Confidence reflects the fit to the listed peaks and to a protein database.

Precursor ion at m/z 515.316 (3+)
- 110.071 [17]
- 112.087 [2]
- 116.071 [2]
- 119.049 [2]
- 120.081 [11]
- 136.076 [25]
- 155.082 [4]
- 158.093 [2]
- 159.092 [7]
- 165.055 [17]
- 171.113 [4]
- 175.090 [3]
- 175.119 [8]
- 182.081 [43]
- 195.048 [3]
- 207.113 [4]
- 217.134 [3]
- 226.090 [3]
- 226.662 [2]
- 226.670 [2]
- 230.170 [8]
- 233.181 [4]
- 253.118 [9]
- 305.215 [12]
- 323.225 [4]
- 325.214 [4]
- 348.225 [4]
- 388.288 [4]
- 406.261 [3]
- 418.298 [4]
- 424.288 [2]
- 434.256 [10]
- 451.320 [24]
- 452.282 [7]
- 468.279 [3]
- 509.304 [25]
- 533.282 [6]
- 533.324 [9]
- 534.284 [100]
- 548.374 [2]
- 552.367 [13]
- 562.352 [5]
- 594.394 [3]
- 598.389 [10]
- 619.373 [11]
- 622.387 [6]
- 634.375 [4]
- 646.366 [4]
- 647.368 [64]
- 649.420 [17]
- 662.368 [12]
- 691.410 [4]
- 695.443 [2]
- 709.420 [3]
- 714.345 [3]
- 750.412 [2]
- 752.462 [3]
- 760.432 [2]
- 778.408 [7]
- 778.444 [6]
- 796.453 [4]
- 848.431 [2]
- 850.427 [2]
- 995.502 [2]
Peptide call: [+304.2071]-FGISSVPTK[+304.2071]
How sure: very strong, 99%
PTMs: a TMTpro tag on the N-terminus and a TMTpro tag on K9
Elemental formula: C59[13C]14H120N12[15N]4O19
Share of listed intensity explained: 24%
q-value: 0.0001
Species: Homo sapiens
Observed mass: 1542.926 Da
Peak identities:
120.081 imm(F)
305.215 cleaved tag
325.214 y3++
424.288 a1+
451.320 y1+
452.282 b1+
509.304 b2+
552.367 y2+
594.394 a3+
622.387 b3+
649.420 y3+
691.410 b4-H2O+
709.420 b4+
778.444 b5-H2O+
796.453 b5+

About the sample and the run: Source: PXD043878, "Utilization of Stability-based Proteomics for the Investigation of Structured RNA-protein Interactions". In terms of species, the sample is from Homo sapiens. Conditions of this sample: strain: LNCaP; material: nuclear lysate. Proteins were proteolysed with trypsin. The mass spectrometer used was Orbitrap Exploris 480, with HCD as the fragmentation method.